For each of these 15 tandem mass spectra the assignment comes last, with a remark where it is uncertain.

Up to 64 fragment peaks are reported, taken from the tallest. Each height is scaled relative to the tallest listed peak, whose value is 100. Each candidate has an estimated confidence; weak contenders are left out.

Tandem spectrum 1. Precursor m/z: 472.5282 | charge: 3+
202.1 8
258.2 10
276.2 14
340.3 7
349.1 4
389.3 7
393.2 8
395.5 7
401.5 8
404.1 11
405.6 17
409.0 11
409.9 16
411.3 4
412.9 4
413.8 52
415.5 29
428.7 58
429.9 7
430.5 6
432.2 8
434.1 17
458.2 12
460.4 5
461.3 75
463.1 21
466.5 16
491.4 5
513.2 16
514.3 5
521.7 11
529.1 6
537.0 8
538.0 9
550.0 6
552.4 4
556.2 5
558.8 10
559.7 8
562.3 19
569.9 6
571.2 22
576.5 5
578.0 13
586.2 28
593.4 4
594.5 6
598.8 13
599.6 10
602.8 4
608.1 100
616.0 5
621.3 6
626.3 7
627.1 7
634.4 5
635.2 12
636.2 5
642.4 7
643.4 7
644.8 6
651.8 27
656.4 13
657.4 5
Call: NSPGVS(ph)HSS(ph)QKK
How sure: 0.45
Competing matches: NSPGVS(ph)HS(ph)SQKK 0.30; NSPGVSHS(ph)S(ph)QKK 0.20
Same sequence; the site is what is uncertain.
Protein match: CASP8-associated protein 2 (Casp8ap2, Q9WUF3)
Peak identities, assuming the first:
- y10++, 608.1
- b11-H3PO4++, 586.2
- b10++, 571.2
- b10-H2O++, 562.3
- parent-H2O+++, 466.5
- b11++, 635.2
- b9-H3PO4++, 458.2
- y2-NH3+, 258.2
- y7-H3PO4++, 432.2

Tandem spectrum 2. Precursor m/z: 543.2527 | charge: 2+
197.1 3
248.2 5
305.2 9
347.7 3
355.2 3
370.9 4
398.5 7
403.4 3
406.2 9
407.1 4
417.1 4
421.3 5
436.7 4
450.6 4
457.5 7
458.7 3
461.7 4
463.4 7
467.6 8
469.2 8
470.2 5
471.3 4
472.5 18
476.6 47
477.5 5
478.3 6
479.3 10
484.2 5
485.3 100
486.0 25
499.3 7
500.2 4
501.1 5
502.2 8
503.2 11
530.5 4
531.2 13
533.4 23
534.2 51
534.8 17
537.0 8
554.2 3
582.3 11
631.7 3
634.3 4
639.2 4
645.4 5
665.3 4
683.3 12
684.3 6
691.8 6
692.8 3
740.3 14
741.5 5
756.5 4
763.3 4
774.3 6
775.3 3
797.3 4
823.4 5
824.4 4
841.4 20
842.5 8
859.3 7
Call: GREGS(ph)LTGTK
How sure: 0.85
Competing matches: GREGSLT(ph)GTK 0.10
Same sequence; the site is what is uncertain.
Monoisotopic mass: 1084.4914 Da
Protein match: Brefeldin A-inhibited guanine nucleotide-exchange protein 1 (Arfgef1, G3X9K3)
Peak identities, assuming the first:
- parent-H2O++, 534.2
- b9-H3PO4+, 841.4
- b8-H3PO4+, 740.3
- b7-H3PO4+, 683.3
- b6-H3PO4+, 582.3
- y4+, 406.2
- y3+, 305.2
- b9-H3PO4+ isotope, 842.5
- b5-H3PO4+, 469.2
- y8-H3PO4+, 774.3
- b7-H3PO4+ isotope, 684.3
- y7-H3PO4+, 645.4
- b8-H3PO4+ isotope, 741.5
- y2+, 248.2
- b7-H2O+, 763.3
- y8-H3PO4+ isotope, 775.3
- b2-NH3+, 197.1

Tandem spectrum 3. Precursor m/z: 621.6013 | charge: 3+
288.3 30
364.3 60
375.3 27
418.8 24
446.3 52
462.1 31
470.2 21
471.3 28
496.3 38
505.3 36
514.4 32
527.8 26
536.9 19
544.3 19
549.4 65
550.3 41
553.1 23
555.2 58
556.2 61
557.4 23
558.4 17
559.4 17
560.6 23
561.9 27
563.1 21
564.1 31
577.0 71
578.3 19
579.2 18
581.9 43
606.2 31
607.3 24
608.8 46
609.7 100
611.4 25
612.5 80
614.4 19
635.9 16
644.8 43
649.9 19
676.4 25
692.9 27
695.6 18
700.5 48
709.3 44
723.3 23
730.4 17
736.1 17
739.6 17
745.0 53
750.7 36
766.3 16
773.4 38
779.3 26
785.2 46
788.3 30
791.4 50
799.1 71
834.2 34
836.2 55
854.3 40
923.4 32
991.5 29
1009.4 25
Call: RGS(ph)GDTSISMDTEASIR
How sure: 0.90
Monoisotopic mass: 1861.7877 Da
Protein match: Leucine-rich repeat flightless-interacting protein 1 (Lrrfip1, Q3UZ39)
Peak identities:
- b6-H3PO4+, 556.2
- b14++, 745.0
- y4+, 446.3
- y7+, 791.4
- b13++, 709.3
- b12++, 644.8
- b8+ or y16++, 854.3
- y9++, 505.3
- y8++ or b9-H2O++, 462.1
- y2+, 288.3
- b15++, 788.3
- b9++, 471.3
- y10++, 561.9
- y3+, 375.3
- b15-H2O++, 779.3
- b10-H2O++, 527.8
- y6+, 676.4
- y9+, 1009.4
- b8-H2O++, 418.8
- b5+, 553.1
- b7-H2O+, 723.3
- b10++, 536.9
- b15-H3PO4++, 739.6
- b12-H2O++, 635.9

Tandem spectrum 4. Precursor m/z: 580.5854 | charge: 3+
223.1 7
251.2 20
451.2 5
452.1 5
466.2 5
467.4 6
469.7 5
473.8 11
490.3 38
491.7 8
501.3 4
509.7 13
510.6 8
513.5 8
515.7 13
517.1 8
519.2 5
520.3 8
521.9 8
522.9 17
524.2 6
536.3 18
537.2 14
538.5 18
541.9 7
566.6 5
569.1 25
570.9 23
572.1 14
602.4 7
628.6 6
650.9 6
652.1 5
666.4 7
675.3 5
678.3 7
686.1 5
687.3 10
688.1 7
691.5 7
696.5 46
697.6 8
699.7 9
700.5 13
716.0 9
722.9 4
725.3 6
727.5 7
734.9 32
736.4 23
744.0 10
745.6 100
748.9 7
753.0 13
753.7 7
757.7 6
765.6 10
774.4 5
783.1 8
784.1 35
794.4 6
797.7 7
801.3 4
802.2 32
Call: SSPT(ph)PGHGVSTS(ph)LQPK
How sure: 0.30
Competing matches: SSPT(ph)PGHGVST(ph)SLQPK 0.25; SSPT(ph)PGHGVS(ph)TSLQPK 0.20; SS(ph)PTPGHGVSTS(ph)LQPK 0.05
Same sequence; the site is what is uncertain.
Peak identities, assuming the first:
- y13++, 734.9
- y6-NH3+, 736.4
- y14+++, 522.9
- b14-H3PO4++, 699.7
- b5-H3PO4+, 452.1
- b8+, 801.3

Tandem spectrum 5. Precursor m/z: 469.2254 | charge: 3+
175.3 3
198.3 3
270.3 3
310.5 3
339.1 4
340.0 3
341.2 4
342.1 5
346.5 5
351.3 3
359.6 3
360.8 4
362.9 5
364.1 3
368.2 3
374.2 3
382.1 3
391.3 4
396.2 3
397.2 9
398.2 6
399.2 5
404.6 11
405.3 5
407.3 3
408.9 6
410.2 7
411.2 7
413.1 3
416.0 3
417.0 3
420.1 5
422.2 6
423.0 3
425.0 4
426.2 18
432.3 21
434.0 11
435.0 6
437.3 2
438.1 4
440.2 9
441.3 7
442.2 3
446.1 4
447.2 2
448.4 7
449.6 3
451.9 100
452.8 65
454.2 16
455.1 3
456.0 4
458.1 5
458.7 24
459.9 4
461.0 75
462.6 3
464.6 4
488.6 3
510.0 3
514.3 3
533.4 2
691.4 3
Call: no confident match

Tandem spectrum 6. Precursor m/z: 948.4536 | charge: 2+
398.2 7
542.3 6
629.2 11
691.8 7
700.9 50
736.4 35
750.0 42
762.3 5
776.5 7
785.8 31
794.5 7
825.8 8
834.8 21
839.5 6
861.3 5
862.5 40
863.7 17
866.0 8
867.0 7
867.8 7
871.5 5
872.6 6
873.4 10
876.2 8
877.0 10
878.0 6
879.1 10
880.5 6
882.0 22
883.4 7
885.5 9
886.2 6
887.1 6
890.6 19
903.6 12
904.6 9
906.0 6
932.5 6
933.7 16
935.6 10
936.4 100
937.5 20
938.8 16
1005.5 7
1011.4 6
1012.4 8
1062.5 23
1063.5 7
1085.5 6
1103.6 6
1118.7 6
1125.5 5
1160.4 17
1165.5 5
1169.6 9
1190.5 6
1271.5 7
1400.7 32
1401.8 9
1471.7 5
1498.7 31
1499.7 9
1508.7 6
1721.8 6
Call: VQVAPLQGS(ph)PPLSHDDR
How sure: 0.98
Monoisotopic mass: 1894.8938 Da
Protein match: Tight junction protein 2 (Tjp2, Q9Z0U1)
Peak identities:
- y8+, 936.4
- y13-H3PO4++, 700.9
- y13++, 750.0
- b9-H3PO4+, 862.5
- b7+, 736.4
- y13-H3PO4+, 1400.7
- y14++ or y15-H3PO4++, 785.8
- y13+, 1498.7
- y10-H3PO4+, 1062.5
- y15++, 834.8
- y8+ isotope, 937.5
- y10+, 1160.4
- y5+, 629.2
- y13+ isotope, 1499.7
- b12-H3PO4+, 1169.6
- b4+, 398.2
- b8-NH3+, 776.5
- y9-H3PO4+, 1005.5
- y11-NH3+, 1271.5
- y10-H3PO4+ isotope, 1063.5
- y9+, 1103.6
- a9+, 932.5
- y9-H2O+, 1085.5
- y11-H3PO4+, 1190.5
- b15-H3PO4+, 1508.7
- b16+, 1721.8
- y4+, 542.3
- y7+, 839.5
- y14-H3PO4+, 1471.7

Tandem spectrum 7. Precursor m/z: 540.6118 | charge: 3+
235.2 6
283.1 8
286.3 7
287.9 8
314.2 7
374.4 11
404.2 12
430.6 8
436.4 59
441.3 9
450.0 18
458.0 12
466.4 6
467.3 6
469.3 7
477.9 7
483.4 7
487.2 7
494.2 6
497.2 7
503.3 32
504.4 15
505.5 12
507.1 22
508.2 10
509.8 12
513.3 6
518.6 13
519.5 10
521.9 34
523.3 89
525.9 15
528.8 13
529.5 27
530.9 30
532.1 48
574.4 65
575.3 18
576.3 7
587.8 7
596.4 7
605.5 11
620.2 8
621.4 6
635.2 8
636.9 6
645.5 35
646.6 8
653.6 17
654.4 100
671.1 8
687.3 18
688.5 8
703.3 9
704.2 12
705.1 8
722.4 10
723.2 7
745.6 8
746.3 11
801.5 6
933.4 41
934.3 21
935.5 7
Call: RSAQS(ph)LPLLQPSSR
How sure: 0.55
Competing matches: RS(ph)AQSLPLLQPSSR 0.40
Same sequence; the site is what is uncertain.
Peak identities, assuming the first:
- y5+, 574.4
- b8+, 933.4
- b8+ isotope, 934.3
- y5+ isotope, 575.3
- y6+, 687.3
- y11++, 653.6
- b7-H3PO4+, 722.4
- y6+ isotope, 688.5
- b8++, 467.3

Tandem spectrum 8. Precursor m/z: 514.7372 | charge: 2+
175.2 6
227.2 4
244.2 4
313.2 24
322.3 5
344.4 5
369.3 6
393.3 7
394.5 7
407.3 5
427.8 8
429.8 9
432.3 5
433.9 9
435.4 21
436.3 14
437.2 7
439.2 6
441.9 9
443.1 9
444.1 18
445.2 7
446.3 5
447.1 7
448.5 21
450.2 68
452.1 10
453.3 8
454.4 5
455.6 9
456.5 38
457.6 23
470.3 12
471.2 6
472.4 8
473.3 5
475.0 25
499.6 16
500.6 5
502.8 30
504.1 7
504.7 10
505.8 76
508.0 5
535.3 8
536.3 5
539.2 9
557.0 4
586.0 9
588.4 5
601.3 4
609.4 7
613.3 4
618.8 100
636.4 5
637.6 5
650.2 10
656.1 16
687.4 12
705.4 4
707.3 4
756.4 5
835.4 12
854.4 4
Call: SRS(ph)PQAFR
How sure: 0.99
Monoisotopic mass: 1027.4600 Da
Protein match: E3 ubiquitin-protein ligase RBBP6 (Rbbp6, P97868)
Peak identities:
- parent-H2O++, 505.8
- b3-H3PO4+, 313.2
- y6-H3PO4+, 687.4
- b7++, 427.8
- b6-H3PO4+, 609.4
- y1+, 175.2
- b7-H3PO4+, 756.4
- b5+, 636.4
- y2+, 322.3
- b2+, 244.2
- b2-NH3+, 227.2
- b7+, 854.4
- b6+, 707.3
- y5-NH3+, 601.3

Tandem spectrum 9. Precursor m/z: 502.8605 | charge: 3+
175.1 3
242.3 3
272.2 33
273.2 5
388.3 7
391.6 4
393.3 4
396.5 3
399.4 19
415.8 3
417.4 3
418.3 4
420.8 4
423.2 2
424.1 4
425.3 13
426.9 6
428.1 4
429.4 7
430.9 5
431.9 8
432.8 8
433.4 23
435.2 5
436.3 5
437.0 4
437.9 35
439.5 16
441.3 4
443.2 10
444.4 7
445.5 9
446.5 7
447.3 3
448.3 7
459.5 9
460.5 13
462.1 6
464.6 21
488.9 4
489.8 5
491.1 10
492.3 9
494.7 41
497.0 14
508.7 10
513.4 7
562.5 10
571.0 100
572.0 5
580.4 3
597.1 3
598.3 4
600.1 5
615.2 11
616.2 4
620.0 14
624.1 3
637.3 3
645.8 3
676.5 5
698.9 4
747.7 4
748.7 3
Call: ES(ph)PSSRGESAS(ph)PR
How sure: 0.65
Competing matches: ESPS(ph)SRGESAS(ph)PR 0.10; ESPSSRGES(ph)AS(ph)PR 0.05; ES(ph)PSSRGES(ph)ASPR 0.05
Same sequence; the site is what is uncertain.
Peak identities, assuming the first:
- y2+, 272.2
- parent-H2O+++, 497.0
- y1+, 175.1

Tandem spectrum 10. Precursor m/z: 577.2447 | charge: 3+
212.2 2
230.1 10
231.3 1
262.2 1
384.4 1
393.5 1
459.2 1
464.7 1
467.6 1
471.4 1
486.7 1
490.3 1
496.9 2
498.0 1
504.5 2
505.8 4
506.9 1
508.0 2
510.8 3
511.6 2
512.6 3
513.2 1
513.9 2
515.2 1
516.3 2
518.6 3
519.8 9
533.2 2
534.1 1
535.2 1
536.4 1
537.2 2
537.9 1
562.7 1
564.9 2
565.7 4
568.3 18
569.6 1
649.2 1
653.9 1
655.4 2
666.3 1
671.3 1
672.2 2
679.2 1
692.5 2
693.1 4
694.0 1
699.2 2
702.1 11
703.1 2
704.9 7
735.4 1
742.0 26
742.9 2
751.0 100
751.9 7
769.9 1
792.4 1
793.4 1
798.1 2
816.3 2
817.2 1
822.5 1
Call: TKPPPTYES(ph)EEEDK
How sure: 0.65
Competing matches: TKPPPTY(ph)ESEEEDK 0.30
Same sequence; the site is what is uncertain.
Protein match: Bromodomain-containing protein 4 (Brd4, Q9ESU6)
Peak identities, assuming the first:
- y12++, 751.0
- y12-H2O++, 742.0
- y11++ or y12-H3PO4++, 702.1
- b2+, 230.1
- y8-H3PO4++, 505.8

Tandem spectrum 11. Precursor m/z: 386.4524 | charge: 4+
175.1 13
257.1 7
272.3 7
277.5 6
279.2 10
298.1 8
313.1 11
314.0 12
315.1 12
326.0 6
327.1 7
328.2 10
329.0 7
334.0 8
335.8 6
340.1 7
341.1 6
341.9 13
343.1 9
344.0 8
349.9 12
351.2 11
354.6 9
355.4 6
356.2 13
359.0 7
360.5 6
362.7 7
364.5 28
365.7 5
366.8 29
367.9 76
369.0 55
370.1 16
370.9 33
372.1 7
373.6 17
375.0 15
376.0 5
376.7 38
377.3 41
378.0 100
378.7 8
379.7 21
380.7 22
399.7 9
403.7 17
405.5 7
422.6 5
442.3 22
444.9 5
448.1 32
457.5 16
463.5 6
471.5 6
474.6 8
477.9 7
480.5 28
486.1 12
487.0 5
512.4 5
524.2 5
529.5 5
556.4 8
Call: no reliable match

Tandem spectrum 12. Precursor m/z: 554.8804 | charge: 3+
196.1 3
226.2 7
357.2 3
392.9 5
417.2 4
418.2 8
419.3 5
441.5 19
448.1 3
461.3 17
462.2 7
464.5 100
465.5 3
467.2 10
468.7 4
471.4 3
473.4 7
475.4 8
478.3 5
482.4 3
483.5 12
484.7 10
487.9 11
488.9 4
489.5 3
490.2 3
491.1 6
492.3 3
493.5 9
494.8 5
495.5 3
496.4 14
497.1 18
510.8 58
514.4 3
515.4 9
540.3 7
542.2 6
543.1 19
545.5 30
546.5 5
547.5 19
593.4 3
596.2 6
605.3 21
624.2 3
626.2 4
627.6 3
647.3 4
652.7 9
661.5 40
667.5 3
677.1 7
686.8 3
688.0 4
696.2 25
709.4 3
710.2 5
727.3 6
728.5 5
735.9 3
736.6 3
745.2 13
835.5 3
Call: SSS(ph)LDGDHHDGYHR
How sure: 0.55
Competing matches: S(ph)SSLDGDHHDGYHR 0.30; SS(ph)SLDGDHHDGYHR 0.15
Same sequence; the site is what is uncertain.
Protein match: pre-mRNA 3' end processing protein WDR33 (Wdr33, Q8K4P0)
Peak identities, assuming the first:
- b13-H3PO4+++ or y12-H3PO4+++, 464.5
- y11++, 661.5
- b13-H3PO4++ or y12-H3PO4++, 696.2
- y9++, 547.5
- y11+++, 441.5
- y12+++ or b13+++, 497.1
- y7++, 461.3
- y12++ or b13++, 745.2
- y5+, 647.3
- b4-H3PO4+, 357.2

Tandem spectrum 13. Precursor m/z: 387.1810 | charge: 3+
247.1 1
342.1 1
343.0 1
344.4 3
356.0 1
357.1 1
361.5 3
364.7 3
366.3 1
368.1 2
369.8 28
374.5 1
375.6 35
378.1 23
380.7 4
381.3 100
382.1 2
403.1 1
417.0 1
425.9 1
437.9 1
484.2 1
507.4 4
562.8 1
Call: no reliable match

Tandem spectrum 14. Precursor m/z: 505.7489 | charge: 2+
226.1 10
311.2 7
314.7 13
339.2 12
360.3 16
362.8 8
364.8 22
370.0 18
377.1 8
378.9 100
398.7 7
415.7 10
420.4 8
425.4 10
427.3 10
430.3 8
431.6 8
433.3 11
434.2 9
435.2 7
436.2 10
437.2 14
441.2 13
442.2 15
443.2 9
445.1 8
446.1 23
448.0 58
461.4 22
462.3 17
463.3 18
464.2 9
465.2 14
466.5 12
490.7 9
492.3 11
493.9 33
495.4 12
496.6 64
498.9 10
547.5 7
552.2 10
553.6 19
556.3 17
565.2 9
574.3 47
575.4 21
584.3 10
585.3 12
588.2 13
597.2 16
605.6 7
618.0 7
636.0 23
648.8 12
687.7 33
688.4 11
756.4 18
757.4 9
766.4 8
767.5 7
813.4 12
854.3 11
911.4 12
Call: VGS(ph)LEGIQK
How sure: 0.99
Monoisotopic mass: 1009.4845 Da
Peak identities:
- y7-H3PO4++, 378.9
- parent-H2O++, 496.6
- y5+, 574.3
- y6+, 687.7
- y5+ isotope, 575.4
- y7-H3PO4+, 756.4
- b4+, 437.2
- y8+, 911.4
- b4-H3PO4+, 339.2
- y8-H3PO4+, 813.4
- y7+, 854.3
- b3-H3PO4+, 226.1
- y7-H3PO4+ isotope, 757.4
- b8-H3PO4+, 766.4

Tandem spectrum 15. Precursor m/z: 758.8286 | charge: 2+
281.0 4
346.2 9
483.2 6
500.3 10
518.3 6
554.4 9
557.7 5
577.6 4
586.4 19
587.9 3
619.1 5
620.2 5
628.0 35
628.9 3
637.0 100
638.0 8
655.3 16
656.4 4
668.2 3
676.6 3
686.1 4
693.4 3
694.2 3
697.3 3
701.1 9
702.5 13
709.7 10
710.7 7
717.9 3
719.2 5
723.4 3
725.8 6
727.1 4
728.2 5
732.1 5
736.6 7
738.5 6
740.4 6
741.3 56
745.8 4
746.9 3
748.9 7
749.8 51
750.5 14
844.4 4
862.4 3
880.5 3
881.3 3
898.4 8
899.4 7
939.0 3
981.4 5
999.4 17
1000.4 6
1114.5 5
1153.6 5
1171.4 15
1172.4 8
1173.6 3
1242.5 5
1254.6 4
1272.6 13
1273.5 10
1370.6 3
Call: LMTGDTY(ph)TAHAGAK
How sure: 0.99
Monoisotopic mass: 1515.6429 Da
Peak identities:
- y12++, 637.0
- parent-H2O++, 749.8
- y12-H2O++, 628.0
- y11++ or b10++, 586.4
- y9+, 999.4
- y7+, 655.3
- y11+ or b10+, 1171.4
- y13++, 702.5
- y12+, 1272.6
- y12+ isotope, 1273.5
- y9++ or b5-H2O+, 500.3
- y6+, 554.4
- b3+ or y4+, 346.2
- y8+, 898.4
- y9+ isotope, 1000.4
- b5+, 518.3
- y5+, 483.2
- y10+, 1114.5
- b11+, 1242.5
- y9-H2O+, 981.4
- b7-H2O+, 844.4
- y7+ isotope, 656.4
- b13+, 1370.6
- y8-NH3+, 881.3
- b7+, 862.4

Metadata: Derived from Mus musculus. The instrument in this experiment was LTQ Orbitrap Elite. Expect fragment mass errors of up to 0.5 m/z.